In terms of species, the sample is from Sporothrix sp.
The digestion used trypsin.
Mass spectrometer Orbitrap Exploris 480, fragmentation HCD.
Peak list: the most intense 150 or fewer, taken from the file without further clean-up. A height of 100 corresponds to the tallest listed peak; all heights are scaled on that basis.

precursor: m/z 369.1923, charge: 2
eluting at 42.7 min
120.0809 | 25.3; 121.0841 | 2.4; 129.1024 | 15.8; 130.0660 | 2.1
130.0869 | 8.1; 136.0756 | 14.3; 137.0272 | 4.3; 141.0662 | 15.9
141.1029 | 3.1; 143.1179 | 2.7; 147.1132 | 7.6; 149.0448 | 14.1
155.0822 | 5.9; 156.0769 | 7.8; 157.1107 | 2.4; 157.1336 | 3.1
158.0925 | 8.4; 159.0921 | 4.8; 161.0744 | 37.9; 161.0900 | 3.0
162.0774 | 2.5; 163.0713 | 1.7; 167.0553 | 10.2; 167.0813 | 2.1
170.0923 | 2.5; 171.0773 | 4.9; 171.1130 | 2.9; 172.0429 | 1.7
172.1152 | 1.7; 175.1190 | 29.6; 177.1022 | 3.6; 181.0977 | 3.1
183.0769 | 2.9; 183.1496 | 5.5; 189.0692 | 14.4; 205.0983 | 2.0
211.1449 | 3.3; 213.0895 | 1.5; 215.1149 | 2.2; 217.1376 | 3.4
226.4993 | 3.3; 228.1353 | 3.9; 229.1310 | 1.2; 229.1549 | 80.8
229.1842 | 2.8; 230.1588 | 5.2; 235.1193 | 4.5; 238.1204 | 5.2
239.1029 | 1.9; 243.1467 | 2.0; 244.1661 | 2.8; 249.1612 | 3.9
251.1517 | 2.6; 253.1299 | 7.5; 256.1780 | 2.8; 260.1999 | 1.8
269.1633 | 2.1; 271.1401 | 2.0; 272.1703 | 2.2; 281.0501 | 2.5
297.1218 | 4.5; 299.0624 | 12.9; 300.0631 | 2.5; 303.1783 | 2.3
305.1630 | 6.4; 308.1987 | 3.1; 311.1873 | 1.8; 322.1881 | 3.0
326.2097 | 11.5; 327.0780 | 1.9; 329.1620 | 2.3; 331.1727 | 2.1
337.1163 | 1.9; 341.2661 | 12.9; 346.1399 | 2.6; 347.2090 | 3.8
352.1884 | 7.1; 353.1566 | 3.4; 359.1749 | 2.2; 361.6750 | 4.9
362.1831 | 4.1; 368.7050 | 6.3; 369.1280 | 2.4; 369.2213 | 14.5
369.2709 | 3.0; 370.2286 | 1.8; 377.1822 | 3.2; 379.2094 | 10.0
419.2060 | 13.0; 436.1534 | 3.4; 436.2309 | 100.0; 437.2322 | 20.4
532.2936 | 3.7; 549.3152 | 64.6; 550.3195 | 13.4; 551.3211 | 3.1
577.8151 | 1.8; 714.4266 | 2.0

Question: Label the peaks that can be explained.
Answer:
y1	175.1190
y2	322.1881
y3	379.2094
y4	436.2309
y5	549.3152
b2	189.0692
b4	359.1749
y1-NH3	158.0925
y2-NH3	305.1630
y3-NH3	362.1831
y4-NH3	419.2060
y5-NH3	532.2936
a2	161.0744
IG-CO internal	143.1179
IG internal	171.1130
GF-CO internal	177.1022
GF internal	205.0983
IGG internal	228.1353
immonium F	120.0809
immonium F 13C	121.0841
a2 13C	162.0774
y4 13C	437.2322
y5 13C	550.3195
y5 13C2	551.3211

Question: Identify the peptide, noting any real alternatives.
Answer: GMIGGFR
Match confidence: near certain
Not ruled out: none in contention